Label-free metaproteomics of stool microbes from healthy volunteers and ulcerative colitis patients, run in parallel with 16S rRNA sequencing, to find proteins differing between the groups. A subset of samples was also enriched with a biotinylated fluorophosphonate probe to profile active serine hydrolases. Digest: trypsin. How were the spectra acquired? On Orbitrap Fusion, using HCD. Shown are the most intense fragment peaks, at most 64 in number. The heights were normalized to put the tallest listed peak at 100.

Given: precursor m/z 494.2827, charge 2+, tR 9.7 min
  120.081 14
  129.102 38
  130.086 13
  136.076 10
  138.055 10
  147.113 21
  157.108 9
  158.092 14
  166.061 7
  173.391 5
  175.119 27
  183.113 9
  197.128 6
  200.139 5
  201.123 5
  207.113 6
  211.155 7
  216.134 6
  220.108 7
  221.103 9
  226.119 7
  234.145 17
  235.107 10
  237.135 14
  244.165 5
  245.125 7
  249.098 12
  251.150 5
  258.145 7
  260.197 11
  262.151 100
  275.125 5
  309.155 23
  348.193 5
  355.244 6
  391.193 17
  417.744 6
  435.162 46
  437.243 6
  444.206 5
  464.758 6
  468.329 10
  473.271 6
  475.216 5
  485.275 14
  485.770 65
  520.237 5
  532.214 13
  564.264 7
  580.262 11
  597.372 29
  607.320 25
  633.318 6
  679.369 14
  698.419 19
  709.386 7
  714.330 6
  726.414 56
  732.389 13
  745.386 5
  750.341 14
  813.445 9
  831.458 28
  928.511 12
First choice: VRVLESER [0.55] or VRVLEESR [0.40]
Peaks accounted for, taking the likeliest candidate:
y1-H2O 157.108
y1-NH3 158.092
y1 175.119
b3 355.244
y3 391.193
b4 468.329
precursor-H2O^2 485.275
precursor-NH3^2 485.770
y4 520.237
b5 597.372
y5 633.318
y6 732.389
b7 813.445